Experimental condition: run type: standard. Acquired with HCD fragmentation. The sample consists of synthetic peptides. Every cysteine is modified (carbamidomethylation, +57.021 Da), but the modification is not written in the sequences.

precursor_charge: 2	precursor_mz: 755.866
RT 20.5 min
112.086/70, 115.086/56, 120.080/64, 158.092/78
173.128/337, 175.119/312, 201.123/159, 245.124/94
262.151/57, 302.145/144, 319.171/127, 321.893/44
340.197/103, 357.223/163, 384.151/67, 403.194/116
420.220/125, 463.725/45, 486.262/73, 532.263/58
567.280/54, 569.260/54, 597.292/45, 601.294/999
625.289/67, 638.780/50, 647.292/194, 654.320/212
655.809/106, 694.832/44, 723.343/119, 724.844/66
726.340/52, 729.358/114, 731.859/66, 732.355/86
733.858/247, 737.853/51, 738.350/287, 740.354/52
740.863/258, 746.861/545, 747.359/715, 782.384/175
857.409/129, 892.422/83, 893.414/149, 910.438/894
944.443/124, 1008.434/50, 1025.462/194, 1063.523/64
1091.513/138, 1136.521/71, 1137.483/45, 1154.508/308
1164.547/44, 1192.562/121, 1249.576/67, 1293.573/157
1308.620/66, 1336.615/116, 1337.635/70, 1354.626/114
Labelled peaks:
175.119,y1 +R
262.151,y2 +S
319.171,y3 +G
420.220,y4 +T
567.280,y5 +F
654.320,y6 +S
782.384,y7 +Q
910.438,y8 +Q
1025.462,y9 +D
1154.508,y10 +E
655.809,y11^2 +R
201.123,b2 +SL
357.223,b3 +R
486.262,b4 +E
601.294,b5 +D
729.358,b6 +Q
857.409,b7 +Q
944.443,b8 +S
1091.513,b9 +F
1192.562,b10 +T
1249.576,b11 +G
625.289,b11^2
1336.615,b12 +S
158.092,y1-17
245.124,y2-17
302.145,y3-17
403.194,y4-17
892.422,y8-18
893.414,y8-17
1008.434,y9-17
1137.483,y10-17
1293.573,y11-17
647.292,y11-17^2
340.197,b3-17
463.725,b8-18^2
173.128,a2
1063.523,a9
1308.620,a12
746.861,p-18^2
747.359,p-17^2
112.086,imm(R-17)
120.080,imm(F)
Possible identities:
1) SLREDQQSFTGSR (prob. 99%)
Elemental formula: C61H99N21O24 | Measured neutral mass: 1509.717 Da | Stretches of unproven order: S1-L2